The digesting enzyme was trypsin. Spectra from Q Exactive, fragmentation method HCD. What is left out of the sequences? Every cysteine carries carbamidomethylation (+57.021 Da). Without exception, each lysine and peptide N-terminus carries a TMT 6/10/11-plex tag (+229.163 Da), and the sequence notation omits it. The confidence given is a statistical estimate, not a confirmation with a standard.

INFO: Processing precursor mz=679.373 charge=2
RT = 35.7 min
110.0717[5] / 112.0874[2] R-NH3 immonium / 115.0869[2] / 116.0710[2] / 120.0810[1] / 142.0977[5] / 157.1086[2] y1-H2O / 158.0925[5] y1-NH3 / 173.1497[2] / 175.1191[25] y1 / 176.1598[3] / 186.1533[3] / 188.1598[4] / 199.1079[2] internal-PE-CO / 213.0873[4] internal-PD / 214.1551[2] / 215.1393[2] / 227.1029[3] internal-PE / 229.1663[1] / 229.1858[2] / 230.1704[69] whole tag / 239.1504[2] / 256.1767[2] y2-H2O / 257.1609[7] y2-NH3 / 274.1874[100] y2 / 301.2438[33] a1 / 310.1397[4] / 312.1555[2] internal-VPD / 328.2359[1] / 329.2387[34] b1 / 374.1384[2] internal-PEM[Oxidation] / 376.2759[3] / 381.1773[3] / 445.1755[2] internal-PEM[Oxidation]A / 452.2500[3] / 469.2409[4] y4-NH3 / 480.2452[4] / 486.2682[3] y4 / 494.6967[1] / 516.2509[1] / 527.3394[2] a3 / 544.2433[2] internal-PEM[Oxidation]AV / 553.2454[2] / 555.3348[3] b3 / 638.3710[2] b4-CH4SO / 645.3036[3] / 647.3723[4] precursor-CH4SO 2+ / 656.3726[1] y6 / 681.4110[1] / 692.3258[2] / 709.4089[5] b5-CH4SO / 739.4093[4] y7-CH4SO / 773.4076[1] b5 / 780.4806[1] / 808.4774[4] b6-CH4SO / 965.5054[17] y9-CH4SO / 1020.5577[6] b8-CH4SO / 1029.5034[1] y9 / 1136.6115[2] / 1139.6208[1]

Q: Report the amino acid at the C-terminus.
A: That is arginine (R).

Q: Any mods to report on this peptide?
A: Modified: yes (oxidation on M4).

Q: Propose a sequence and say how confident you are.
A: VPEM[Oxidation]AVPDVR
Confidence: 99%

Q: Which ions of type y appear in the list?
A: y1, y2, y4, y6 and y9.